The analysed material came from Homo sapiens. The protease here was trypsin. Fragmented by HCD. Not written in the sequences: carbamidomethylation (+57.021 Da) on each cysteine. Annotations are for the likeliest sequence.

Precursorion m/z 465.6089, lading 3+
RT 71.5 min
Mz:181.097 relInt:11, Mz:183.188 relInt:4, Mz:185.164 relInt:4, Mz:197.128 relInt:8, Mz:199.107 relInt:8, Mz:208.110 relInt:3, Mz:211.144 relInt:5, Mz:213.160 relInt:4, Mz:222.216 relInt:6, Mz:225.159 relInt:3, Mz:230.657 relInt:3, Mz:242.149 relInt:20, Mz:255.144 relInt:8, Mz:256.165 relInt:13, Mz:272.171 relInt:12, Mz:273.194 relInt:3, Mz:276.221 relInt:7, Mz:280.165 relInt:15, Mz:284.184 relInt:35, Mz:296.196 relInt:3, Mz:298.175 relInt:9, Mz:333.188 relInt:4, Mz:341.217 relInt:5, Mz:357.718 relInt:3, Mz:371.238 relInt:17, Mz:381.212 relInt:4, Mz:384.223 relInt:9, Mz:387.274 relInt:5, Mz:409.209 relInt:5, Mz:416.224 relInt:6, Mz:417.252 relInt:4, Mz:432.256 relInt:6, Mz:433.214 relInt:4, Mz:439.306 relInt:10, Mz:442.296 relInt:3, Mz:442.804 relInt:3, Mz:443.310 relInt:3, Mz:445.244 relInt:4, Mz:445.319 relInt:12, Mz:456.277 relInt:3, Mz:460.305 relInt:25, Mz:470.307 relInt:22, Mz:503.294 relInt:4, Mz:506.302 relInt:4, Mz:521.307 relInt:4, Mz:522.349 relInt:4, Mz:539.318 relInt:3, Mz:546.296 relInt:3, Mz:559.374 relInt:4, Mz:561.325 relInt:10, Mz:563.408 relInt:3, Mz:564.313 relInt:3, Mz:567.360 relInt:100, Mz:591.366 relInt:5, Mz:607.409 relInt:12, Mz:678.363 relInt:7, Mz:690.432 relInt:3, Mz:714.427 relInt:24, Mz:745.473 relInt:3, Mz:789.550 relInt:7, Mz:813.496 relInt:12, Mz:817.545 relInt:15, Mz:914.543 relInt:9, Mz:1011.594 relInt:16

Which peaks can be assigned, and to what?
y_2 +PR (272.171) | y_3 +V (371.238) | y_4 +V (470.307) | y_5 +P (567.360) | y_5^2 (284.184) | y_6 +F (714.427) | y_6^2 (357.718) | y_7 +V (813.496) | y_8 +T (914.543) | y_9 +P (1011.594) | y_9^2 (506.302) | b_2 +(carb)-VL (256.165) | b_3 +Q (384.223) | y_2-NH3 (255.144) | y_10-H2O^2 (561.325) | b_5-H2O (564.313) | internal PT-H2O (181.097) | internal PV (197.128) | internal PT (199.107) | internal LQ (242.149) | internal PTV-H2O (280.165) | internal PVV (296.196) | internal PTV (298.175) | internal PTVF (445.244)

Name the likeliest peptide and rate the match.
(carb)-VLQPTVFPVVPR (almost certain, 99%)

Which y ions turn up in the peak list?
y2, y3, y4, y5, y6, y7, y8 and y9.

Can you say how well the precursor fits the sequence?
Theoretical m/z 465.6100; mass error -2.4 ppm.

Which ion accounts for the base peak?
m/z 567.360 represents y_5, namely the last 5 residues (PVVPR), charge 1+.